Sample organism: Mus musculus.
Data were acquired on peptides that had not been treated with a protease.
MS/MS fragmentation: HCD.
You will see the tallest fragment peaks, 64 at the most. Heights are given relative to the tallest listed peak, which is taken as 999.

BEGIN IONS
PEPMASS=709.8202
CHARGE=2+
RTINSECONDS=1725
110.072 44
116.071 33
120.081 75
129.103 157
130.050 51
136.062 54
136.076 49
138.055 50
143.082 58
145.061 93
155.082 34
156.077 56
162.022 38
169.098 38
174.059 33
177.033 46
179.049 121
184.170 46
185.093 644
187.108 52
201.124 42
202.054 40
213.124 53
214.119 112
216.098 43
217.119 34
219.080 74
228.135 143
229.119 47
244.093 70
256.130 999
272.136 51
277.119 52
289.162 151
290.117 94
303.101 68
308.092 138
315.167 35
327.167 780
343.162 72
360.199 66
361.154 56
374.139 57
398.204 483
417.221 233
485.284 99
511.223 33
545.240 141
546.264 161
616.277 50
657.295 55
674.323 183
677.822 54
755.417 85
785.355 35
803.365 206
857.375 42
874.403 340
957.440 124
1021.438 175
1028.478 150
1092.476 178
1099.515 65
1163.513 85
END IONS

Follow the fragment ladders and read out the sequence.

Precursor: m/z 709.8202; charge: 2+; neutral mass: 1417.626 Da.

From a start of water plus a proton (19.018), the y ions read from the C-terminal end:
y2 289.162: +270.144 = possibly N + R (order not shown)
y3 360.199: +71.037 = A
y4 417.221: +57.022 = G
y5 546.264: +129.043 = E
y6 674.323: +128.059 = Q
y7 803.365: +129.042 = E
y8 874.403: +71.038 = A
y9 1021.438: +147.035 = M(+15.99)
y10 1092.476: +71.038 = A
y11 1163.513: +71.037 = A
What remains between the final y ion and the whole peptide (MH+)? 255.12 = unidentified residues

The b ladder begins at 1.007 (a proton) and is read from the N-terminus:
b2 185.093: +184.086 = possibly P + S (order not shown)
b3 256.130: +71.037 = A
b4 327.167: +71.037 = A
b5 398.204: +71.037 = A
b6 545.240: +147.036 = M(+15.99)
b7 616.277: +71.037 = A

The steps fix [184.086 Da]AAAM[+15.9949]AEQEGA[270.144 Da], where a mass stands for residues that they leave open.

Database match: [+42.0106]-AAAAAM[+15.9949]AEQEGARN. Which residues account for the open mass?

184.086 Da is [+42.0106]-AA, whose residues add up to 184.085.
270.144 Da is RN, whose residues add up to 270.144.
The whole peptide comes to 1417.626 Da, against 1417.626 measured.

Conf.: 99%
Labelled peaks: 256.130 is b3, 327.167 is b4, 185.093 is b2, 398.204 is b5, 874.403 is y8, 417.221 is y4, 803.365 is y7, 674.323 is y6, 1092.476 is y10, 1021.438 is y9, 546.264 is y5, 289.162 is y2, 1028.478 is y10-CH4SO, 228.135 is a3, 545.240 is b6, 957.440 is y9-CH4SO, 214.119 is internal AAA, 290.117 is internal AAM[+15.9949], 1163.513 is y11, 219.080 is internal AM[+15.9949], 360.199 is y3, 1099.515 is y11-CH4SO, 143.082 is internal AA, 361.154 is internal AAAM[+15.9949], 657.295 is y6-NH3, 677.822 is p-CH4SO++, 272.136 is y2-NH3, 616.277 is b7, 857.375 is y8-NH3, 785.355 is y7-H2O, 511.223 is y9++